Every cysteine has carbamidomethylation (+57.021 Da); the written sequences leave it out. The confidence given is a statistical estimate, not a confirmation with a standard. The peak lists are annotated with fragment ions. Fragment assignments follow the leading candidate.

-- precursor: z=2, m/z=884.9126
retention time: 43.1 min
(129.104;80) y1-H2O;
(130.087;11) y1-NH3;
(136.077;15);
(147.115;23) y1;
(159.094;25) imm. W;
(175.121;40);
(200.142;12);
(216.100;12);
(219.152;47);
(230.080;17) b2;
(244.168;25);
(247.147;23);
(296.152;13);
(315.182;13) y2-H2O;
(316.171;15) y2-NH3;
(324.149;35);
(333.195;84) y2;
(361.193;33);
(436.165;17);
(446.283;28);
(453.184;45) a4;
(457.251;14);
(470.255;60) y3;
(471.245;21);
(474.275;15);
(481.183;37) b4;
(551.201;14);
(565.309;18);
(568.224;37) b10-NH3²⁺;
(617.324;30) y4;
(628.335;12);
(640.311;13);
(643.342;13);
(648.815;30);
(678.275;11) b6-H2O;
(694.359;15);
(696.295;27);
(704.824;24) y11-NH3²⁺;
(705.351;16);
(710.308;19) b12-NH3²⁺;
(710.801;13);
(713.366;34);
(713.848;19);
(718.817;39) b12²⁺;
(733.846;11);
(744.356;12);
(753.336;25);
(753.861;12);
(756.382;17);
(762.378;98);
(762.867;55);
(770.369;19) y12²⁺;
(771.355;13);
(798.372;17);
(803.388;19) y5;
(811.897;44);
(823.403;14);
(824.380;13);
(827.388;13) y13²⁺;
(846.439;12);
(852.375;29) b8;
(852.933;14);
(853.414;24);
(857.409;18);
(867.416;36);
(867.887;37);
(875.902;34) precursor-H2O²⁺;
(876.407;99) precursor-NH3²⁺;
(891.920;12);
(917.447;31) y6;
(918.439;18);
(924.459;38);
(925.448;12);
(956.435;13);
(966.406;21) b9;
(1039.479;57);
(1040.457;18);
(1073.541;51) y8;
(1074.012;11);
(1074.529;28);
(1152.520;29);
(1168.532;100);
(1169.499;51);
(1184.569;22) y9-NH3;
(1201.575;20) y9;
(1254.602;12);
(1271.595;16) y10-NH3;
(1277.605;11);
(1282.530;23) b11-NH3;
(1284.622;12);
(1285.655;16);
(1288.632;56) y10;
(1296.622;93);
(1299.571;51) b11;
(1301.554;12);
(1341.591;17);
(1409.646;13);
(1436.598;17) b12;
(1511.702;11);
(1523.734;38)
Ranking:
1. DNNHSQGVNWFHWK: 99%
Elemental formula: C80H105N25O22 | Monoisotopic mass: 1767.7866 Da | Cleavages seen: 11 of 13 | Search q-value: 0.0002 | Protein match: Tenascin (TNC, P24821) | Location: 2160-2173 | Organism: Homo sapiens | Specificity: one end was not made by the enzyme | Order taken from the database: N3-H4, G7-V8

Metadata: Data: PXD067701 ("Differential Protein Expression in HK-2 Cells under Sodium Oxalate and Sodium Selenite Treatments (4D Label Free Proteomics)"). Sample from Homo sapiens. Sample conditions: strain: HK-2; material: cells. The peptides result from digestion with trypsin. Note that the data were acquired on Q Exactive with HCD fragmentation.